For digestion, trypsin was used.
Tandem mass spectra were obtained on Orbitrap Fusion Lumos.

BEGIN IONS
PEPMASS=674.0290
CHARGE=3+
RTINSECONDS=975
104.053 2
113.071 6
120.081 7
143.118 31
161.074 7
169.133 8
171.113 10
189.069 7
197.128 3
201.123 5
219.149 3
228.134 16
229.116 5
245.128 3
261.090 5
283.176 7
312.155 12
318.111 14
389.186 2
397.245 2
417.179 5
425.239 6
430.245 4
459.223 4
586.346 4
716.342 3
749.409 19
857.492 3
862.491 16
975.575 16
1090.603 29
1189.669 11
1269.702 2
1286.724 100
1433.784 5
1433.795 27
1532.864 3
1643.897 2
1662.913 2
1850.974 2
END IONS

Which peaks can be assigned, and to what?
430.245: y3+
586.346: y4+
749.409: y5+
862.491: y6+
975.575: y7+
1090.603: y8+
1189.669: y9+
1286.724: y10+
1433.795: y11+
1532.864: y12+
171.113: b2+
228.134: b3+
1269.702: y10-NH3+
1643.897: y13-H2O+
716.342: b7-H2O+
143.118: a2+
161.074: int(GM-CO)
169.133: int(PV-CO)
189.069: int(GM)
197.128: int(PV)
201.123: int(EV-CO)
229.116: int(EV)
245.128: int(FP)
261.090: int(ME)
312.155: int(PVD)
318.111: int(GME)
417.179: int(GMEV)
425.239: int(PVDL)
459.223: int(FPVD)
104.053: immonium M
120.081: immonium F

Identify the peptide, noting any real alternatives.
GLGMEVFPVDLIYRPWK
Assignment confidence: confident
Could also be: none close